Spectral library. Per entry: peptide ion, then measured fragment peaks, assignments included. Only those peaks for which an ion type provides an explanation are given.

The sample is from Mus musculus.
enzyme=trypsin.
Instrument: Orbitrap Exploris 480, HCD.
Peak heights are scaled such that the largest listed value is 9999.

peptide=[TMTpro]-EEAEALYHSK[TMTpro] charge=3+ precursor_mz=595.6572
```
136.075 [4846] immonium Y
305.213 [2239] whole tag
329.201 [1029] y3-18^2+
338.207 [2989] y3^2+
434.254 [1997] b1
451.317 [3612] y1
538.350 [6888] y2
563.297 [3376] b2
634.335 [2225] b3
675.408 [2221] y3
763.377 [5754] b4
834.412 [9999] b5
838.472 [1508] y4
947.496 [3517] b6
```
Probability correct: 99%